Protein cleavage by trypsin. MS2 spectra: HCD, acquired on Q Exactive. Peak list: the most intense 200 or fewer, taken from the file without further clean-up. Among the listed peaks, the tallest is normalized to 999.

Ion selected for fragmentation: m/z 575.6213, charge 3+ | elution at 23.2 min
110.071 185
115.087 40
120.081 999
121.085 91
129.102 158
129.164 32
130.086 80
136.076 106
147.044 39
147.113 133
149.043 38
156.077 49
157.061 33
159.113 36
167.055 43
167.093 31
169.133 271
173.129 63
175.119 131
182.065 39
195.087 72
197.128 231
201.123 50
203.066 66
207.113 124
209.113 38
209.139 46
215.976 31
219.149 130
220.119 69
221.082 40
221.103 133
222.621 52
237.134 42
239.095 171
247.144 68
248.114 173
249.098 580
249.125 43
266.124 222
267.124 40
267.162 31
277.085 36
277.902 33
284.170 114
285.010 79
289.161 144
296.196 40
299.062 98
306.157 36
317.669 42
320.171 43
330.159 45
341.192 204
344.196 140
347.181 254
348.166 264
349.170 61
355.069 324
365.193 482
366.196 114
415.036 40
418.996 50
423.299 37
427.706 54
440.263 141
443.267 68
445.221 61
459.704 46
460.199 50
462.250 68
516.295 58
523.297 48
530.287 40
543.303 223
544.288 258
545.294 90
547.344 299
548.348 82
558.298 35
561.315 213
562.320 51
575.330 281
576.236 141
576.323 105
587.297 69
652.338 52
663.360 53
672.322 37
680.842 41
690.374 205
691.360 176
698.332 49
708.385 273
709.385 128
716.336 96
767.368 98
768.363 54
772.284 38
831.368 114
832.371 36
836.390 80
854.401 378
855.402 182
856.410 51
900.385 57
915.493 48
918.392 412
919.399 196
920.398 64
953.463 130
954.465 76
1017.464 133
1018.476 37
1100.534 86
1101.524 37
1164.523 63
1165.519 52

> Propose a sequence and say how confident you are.
QHVPVFVSDEM(+15.99)VGHK, probability 99%

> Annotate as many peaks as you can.
110.07 → imm(H)
120.08 → imm(F)
121.09 → imm(F) M+1
129.10 → y1-H2O
130.09 → y1-NH3
147.11 → y1
167.09 → int GH-CO
169.13 → int VP-CO
195.09 → int GH
197.13 → int VP
203.07 → int SD
209.14 → int HV-CO
219.15 → int VF-CO
222.62 → b4-H2O(2+)
237.13 → int HV
247.14 → int VF
248.11 → b2-H2O
249.10 → b2-NH3
266.12 → b2
277.09 → int EM(+15.99)
284.17 → y2
296.20 → int VPV
341.19 → y3
344.20 → int PVF
347.18 → b3-H2O
348.17 → b3-NH3
349.17 → b3-NH3 M+1
365.19 → b3
366.20 → b3 M+1
427.71 → y8-CH4SO(2+)
440.26 → y4
443.27 → int VPVF
445.22 → b4-NH3
459.70 → y8(2+)
462.25 → b4
523.30 → y5-CH4SO
543.30 → b5-H2O
544.29 → b5-NH3
545.29 → b5-NH3 M+1
561.32 → b5
562.32 → b5 M+1
587.30 → y5
652.34 → y6-CH4SO
672.32 → y12-NH3(2+)
680.84 → y12(2+)
690.37 → b6-H2O
691.36 → b6-NH3
698.33 → y6-H2O
708.39 → b6
709.39 → b6 M+1
716.34 → y6
767.37 → y7-CH4SO
831.37 → y7
832.37 → y7 M+1
854.40 → y8-CH4SO
855.40 → y8-CH4SO M+1
856.41 → y8-CH4SO M+2
900.39 → y8-H2O
918.39 → y8
919.40 → y8 M+1
920.40 → y8 M+2
953.46 → y9-CH4SO
954.47 → y9-CH4SO M+1
1017.46 → y9
1018.48 → y9 M+1
1100.53 → y10-CH4SO
1164.52 → y10
1165.52 → y10 M+1

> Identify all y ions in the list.
y1, y2, y3, y4, y5, y6, y7, y8, y9, y10 and y12.

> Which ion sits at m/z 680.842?
m/z: 680.842 | Ion: y12(2+) | Description: the last 12 residues (PVFVSDEMVGHK), charge 2+